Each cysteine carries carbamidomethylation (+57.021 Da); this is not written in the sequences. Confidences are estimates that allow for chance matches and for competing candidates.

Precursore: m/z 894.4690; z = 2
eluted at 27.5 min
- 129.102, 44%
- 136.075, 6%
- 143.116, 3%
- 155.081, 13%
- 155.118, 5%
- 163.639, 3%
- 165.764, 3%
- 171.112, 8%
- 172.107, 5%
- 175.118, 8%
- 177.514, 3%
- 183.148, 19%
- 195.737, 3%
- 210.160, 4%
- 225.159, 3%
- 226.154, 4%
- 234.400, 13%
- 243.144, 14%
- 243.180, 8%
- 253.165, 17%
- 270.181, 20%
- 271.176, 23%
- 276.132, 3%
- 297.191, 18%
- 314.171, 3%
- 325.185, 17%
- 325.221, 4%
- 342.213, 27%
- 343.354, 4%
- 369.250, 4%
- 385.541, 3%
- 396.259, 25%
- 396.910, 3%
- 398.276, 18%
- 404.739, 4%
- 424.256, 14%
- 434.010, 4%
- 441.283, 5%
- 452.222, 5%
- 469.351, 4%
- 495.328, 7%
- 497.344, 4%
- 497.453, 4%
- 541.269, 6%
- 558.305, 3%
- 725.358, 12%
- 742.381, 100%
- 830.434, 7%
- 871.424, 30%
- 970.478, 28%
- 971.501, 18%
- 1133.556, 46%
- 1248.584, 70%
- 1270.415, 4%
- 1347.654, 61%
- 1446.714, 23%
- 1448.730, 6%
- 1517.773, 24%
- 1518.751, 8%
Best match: [Carbamyl]-KVAVVDYVEPSPQGTR
Estimated probability: 99%
Mods: carbamylation on the N-terminus; Chemical formula: C78H126N22O26; Calculated mass: 1786.9214 Da; Precursor error: +1.2 ppm; Protein match: Thioredoxin reductase 2, mitochondrial (TXNRD2, Q9NNW7); Residues: 64-79; Species: Homo sapiens; Neutral mass: 1786.923 Da
Assigned peaks:
| m/z | ion |
|---|---|
| 175.118 | y1 |
| 558.305 | y5 |
| 742.381 | y7 |
| 871.424 | y8 |
| 970.478 | y9 |
| 1133.556 | y10 |
| 1248.584 | y11 |
| 1347.654 | y12 |
| 1446.714 | y13 |
| 1517.773 | y14 |
| 172.107 | b1 |
| 271.176 | b2 |
| 342.213 | b3 |
| 441.283 | b4 |
| 541.269 | y5-17 |
| 725.358 | y7-17 |
| 253.165 | b2-18 |
| 325.185 | b3-17 |
| 424.256 | b4-17 |
| 243.180 | a2 |
| 143.116 | internal VA-28 |
| 171.112 | internal VA |
| 270.181 | internal VAV |
| 314.171 | internal VVD |
| 369.250 | internal VAVV |
| 136.075 | immonium Y |

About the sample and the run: Sample origin: Homo sapiens. Experimental condition: material: lung tissue; clinical group: lung squamous cell carcinoma tumor; method: label-free LC-MS/MS, Q Exactive, basic reversed-phase fractionation; fraction: bRPLC fraction 09. Enzymatic digestion was performed using trypsin. Acquired with HCD fragmentation.